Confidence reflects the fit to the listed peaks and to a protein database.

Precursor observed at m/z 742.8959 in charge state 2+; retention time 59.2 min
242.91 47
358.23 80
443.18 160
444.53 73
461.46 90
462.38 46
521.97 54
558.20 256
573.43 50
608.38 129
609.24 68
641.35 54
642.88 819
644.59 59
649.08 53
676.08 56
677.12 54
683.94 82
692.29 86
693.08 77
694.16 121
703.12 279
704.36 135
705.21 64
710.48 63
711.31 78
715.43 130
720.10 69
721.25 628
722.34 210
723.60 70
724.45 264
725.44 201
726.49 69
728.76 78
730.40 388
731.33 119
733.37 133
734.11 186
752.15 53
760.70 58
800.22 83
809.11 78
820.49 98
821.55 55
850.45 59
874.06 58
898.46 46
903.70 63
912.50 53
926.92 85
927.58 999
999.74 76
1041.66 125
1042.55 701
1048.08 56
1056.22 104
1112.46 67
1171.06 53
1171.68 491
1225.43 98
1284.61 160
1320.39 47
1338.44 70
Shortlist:
- SIIEDPDAAEAIIK (0.99)
PTMs: none
Mass error: +0.2 ppm
Share of listed intensity explained: 48%
Backbone bonds with an ion: 10 of 13
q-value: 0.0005
Measured neutral mass: 1483.777 Da
Order taken from the database: S1-I2, P6-D7, I13-K14
Peak labels: 358.23 y7^2, 443.18 b4, 444.53 y4, 521.97 y10^2, 558.20 b5, 573.43 y5, 642.88 y12^2, 644.59 y6, 715.43 y7, 734.11 parent-18^2, 912.50 b9, 927.58 y9, 1041.66 b10, 1042.55 y10, 1112.46 b11, 1171.68 y11, 1225.43 b12, 1284.61 y12

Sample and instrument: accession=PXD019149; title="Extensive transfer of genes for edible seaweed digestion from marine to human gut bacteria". The material is from Bacteroides thetaiotaomicron. Sample details: strain: 3731. The enzyme used for digestion was trypsin. Fragmentation by CID; spectra measured on LTQ Orbitrap Classic. Expect fragment mass errors of up to 0.5 m/z.